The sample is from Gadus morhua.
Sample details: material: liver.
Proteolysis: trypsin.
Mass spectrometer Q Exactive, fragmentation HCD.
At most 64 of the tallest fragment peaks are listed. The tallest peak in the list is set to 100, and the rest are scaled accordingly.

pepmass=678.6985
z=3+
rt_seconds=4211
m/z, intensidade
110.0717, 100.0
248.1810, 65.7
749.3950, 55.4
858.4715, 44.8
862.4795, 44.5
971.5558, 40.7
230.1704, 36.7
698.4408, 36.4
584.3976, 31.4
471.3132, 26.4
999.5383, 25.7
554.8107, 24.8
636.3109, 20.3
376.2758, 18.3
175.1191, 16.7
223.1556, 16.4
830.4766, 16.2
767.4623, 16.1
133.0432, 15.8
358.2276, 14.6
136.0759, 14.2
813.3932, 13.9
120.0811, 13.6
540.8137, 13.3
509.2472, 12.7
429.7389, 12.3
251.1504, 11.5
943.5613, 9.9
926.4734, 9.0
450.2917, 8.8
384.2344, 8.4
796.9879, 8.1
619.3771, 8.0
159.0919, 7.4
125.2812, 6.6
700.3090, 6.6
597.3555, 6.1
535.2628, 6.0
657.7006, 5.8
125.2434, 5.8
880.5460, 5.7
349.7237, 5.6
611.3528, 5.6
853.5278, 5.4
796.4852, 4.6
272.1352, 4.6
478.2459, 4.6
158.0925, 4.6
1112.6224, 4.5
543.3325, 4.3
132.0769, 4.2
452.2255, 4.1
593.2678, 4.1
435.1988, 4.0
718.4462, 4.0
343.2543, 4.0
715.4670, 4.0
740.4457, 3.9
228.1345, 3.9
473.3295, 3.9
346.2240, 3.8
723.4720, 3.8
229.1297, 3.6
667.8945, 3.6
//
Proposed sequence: [TMT6plex]-QLLNC[Carbamidomethyl]LHIITM[Oxidation]YNR
Match confidence: firm
Could also be: none
Modified residues: a TMT 6/10/11-plex tag on the N-terminus, carbamidomethylation on C5 and oxidation on M11 | Elemental formula: C86[13C]4H149N24[15N]O24S2 | Monoisotopic mass: 2033.0753 Da | Precursor error: -0.8 ppm | Explained intensity: 70% | Cleavages seen: 11 of 13 | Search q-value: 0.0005 | From protein: Alpha-1,4 glucan phosphorylase (PYGL, A0A8C4YXY3)
Assigned peaks:
ion	m/z
Imm-H	110.0717
Imm-C(cam)	133.0432
Imm-Y	136.0759
y(1)-NH3	158.0925
y(1)	175.1191
internal LH-CO	223.1556
internal LN	228.1345
cleaved tag	230.1704
internal LH	251.1504
y(2)-NH3	272.1352
b(1)	358.2276
y(3)-NH3	435.1988
y(3)	452.2255
b(2)	471.3132
y(4)-CH4SO	535.2628
b(7)(2+)	554.8107
b(3)	584.3976
b(8)(2+)	611.3528
y(5)-CH4SO	636.3109
b(9)(2+)	667.8945
b(4)	698.4408
y(5)	700.3090
y(6)-CH4SO	749.3950
y(6)	813.3932
a(5)	830.4766
b(5)	858.4715
y(7)-CH4SO	862.4795
y(7)	926.4734
a(6)	943.5613
b(6)	971.5558
y(8)-CH4SO	999.5383
y(9)-CH4SO	1112.6224